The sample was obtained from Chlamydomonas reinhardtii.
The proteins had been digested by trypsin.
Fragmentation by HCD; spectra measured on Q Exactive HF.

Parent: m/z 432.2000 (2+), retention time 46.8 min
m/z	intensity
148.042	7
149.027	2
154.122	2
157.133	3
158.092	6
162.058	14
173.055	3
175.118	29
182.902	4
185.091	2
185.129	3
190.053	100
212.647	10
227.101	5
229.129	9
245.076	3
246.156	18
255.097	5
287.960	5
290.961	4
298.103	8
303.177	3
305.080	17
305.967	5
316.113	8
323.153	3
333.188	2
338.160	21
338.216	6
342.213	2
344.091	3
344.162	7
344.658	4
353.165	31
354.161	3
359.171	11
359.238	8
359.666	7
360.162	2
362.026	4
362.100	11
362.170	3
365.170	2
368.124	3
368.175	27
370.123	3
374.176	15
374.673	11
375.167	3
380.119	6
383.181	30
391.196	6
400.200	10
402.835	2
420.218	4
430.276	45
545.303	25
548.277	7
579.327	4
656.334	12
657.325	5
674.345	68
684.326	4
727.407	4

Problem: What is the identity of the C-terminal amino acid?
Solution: Arginine, R.

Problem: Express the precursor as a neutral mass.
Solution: 862.385 Da; that is (m/z − 1.00728) times 2.

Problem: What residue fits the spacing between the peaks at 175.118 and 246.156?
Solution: A gap of 71.038 fits alanine (A), residue mass 71.037.

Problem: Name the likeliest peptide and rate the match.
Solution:
1. (+42.01)-M(+15.99)EDALAR - 0.99

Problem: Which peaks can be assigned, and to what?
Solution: b1+ = 190.053 | y6+ = 674.345 | y4+ = 430.276 | y1+ = 175.118 | y5+ = 545.303 | y2+ = 246.156 | a1+ = 162.058 | y6-H2O+ = 656.334 | parent-CH4SO++ = 400.200 | y2-NH3+ = 229.129 | EDA internal = 316.113 | EDA-H2O internal = 298.103 | y3+ = 359.238 | y1-NH3+ = 158.092 | b2-CH4SO+ = 255.097 | b3-CH4SO+ = 370.123 | ED internal = 245.076 | AL internal = 185.129 | AL-CO internal = 157.133 | y3-NH3+ = 342.213

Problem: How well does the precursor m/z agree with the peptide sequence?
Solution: Error in ppm: 0.0 (calculated m/z 432.2000).

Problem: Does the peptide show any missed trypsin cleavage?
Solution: No site was missed.